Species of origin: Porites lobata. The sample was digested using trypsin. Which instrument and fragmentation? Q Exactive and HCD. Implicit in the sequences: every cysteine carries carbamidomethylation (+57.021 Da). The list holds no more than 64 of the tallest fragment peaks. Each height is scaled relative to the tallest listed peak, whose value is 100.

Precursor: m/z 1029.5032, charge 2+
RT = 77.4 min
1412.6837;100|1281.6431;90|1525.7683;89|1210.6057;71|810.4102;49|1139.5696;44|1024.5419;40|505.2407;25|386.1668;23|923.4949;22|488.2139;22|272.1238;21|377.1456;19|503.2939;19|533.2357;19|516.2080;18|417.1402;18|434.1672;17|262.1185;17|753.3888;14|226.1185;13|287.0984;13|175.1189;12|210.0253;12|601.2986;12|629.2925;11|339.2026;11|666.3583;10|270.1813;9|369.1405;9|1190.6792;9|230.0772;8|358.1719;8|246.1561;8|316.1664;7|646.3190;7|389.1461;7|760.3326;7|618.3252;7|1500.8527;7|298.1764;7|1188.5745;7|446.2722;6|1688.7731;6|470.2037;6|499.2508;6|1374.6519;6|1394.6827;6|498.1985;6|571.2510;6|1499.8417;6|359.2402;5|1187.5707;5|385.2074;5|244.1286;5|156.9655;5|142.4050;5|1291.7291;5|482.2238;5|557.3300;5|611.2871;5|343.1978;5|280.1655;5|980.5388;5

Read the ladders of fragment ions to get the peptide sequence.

At charge 2+, a precursor m/z of 1029.5032 gives a neutral mass of 2056.992 Da.

The y-ion series, read from the C-terminus, with a start of 19.018 (water plus a proton):
y1 175.1189: +156.1011 = R
y2 246.1561: +71.0372 = A
y3 359.2402: +113.0841 = L/I
y4 446.2722: +87.0320 = S
y5 503.2939: +57.0217 = G
y6 666.3583: +163.0644 = Y
y7 753.3888: +87.0305 = S
y8 810.4102: +57.0214 = G
y9 923.4949: +113.0847 = L/I
y10 1024.5419: +101.0470 = T
y11 1139.5696: +115.0277 = D
y12 1210.6057: +71.0361 = A
y13 1281.6431: +71.0374 = A
y14 1412.6837: +131.0406 = M
y15 1525.7683: +113.0846 = L/I
From: last y ion; to: whole peptide (MH+); difference: 532.23 = a gap of unknown composition

The b series is read from the N-terminus and starts from a proton (1.007):
b2 262.1185: +261.1112 = a gap (could be F + N, in either order)
b3 377.1456: +115.0271 = D
b4 434.1672: +57.0216 = G
b5 533.2357: +99.0685 = V
b6 646.3190: +113.0833 = L/I

Combined: [261.1112 Da]DGVLMAADTLGSYGSLAR. These steps give only the mass of each gap. L stands for leucine or isoleucine, which have the same mass.

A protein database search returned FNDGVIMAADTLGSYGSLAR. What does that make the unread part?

Gap 261.1112 -> FN (261.111)
Peptide mass: 2056.989 Da (calculated).

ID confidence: 0.98
Matched peaks: 175.1189 y1; 230.0772 internal ND; 246.1561 y2; 262.1185 b2; 270.1813 internal GVI; 272.1238 internal DGV; 287.0984 internal NDG; 316.1664 internal IMA; 359.2402 y3; 377.1456 b3; 385.2074 internal DGVI; 386.1668 internal NDGV; 389.1461 internal MAAD; 417.1402 b4-17; 434.1672 b4; 446.2722 y4; 503.2939 y5; 505.2407 a5; 516.2080 b5-17; 533.2357 b5; 618.3252 a6; 629.2925 b6-17; 646.3190 b6; 666.3583 y6; 753.3888 y7; 760.3326 b7-17; 810.4102 y8; 923.4949 y9; 1024.5419 y10; 1139.5696 y11; 1210.6057 y12; 1281.6431 y13; 1394.6827 y14-18; 1412.6837 y14; 1525.7683 y15